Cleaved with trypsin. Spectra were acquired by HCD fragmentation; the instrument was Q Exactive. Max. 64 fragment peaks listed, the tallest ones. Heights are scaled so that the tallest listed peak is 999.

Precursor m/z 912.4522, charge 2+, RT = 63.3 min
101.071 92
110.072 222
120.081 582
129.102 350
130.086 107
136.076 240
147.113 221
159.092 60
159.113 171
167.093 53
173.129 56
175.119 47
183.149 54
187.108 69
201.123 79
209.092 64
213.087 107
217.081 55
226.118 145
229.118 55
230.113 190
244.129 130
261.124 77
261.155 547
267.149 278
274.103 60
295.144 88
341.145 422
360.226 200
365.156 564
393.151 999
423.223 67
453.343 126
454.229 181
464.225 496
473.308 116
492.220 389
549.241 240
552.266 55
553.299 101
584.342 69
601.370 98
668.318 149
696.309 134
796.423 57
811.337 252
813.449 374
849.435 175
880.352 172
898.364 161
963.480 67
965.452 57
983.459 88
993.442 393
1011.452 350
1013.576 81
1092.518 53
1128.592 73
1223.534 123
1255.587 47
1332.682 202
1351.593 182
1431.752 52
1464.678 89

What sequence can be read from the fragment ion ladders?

The precursor, m/z 912.4522 with charge state 2+, has neutral mass 1822.890 Da.

Take water plus a proton (19.018) as the start and read the y series from the C-terminus:
y1 147.113: +128.095 = K
y2 261.155: +114.042 = N
y3 360.226: +99.071 = V
y4 473.308: +113.082 = L/I
y5 601.370: +128.062 = Q
y7 813.449: +212.079 = perhaps D + P (order unknown)
y ion 1128.592: +315.143 = a gap, left open
y ion 1332.682: +204.090 = perhaps F + G (order unknown)
y ion 1431.752: +99.070 = V
Going from the last y ion to the whole peptide (MH+): 392.15 = a gap, left open

b ladder, read from the N-terminal end, beginning with a proton (1.007):
b ion 393.151: +392.144 = a gap, left open
b ion 492.220: +99.069 = V
b ion 549.241: +57.021 = G
b ion 696.309: +147.068 = F
b ion 811.337: +115.028 = D
b ion 898.364: +87.027 = S
b ion 1011.452: +113.088 = L/I
b ion 1223.534: +212.082 = perhaps D + P (order unknown)
b ion 1351.593: +128.059 = Q
b ion 1464.678: +113.085 = L/I
Step from the final b ion to the whole peptide (MH+ - H2O): 341.21 = a gap, left open

These singly charged ions give only part of the sequence: [392.144]VGFDSL[212.082]QLVNK. L is written for L/I.

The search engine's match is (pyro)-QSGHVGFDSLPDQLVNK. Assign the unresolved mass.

- (pyro)-QSGH: calculated 392.144, observed 392.144
- PD: calculated 212.080, observed 212.082
Whole peptide: calculated 1822.885 Da, measured 1822.890.

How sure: 99%
Ion assignments: b4 393.151, imm F 120.081, a4 365.156, y2 261.155, a5 464.225, int PDQ 341.145, b10-H2O 993.442, b5 492.220, y7 813.449, b10 1011.452, y1-H2O 129.102, b8 811.337, b6 549.241, imm H 110.072, y1 147.113, y12 1332.682, y3 360.226, b13 1351.593, int LPDQ 454.229, b9-H2O 880.352, b9 898.364, a7 668.318, b7 696.309, y2-NH3 244.129, b12 1223.534, y4 473.308, int PD 213.087, y1-NH3 130.086, int PDQLV 553.299, y5 601.370, imm Q 101.071, b14 1464.678, a10 983.459, int SL 201.123, y10 1128.592, y5-NH3 584.342, y7-NH3 796.423, int SL-CO 173.129, y13 1431.752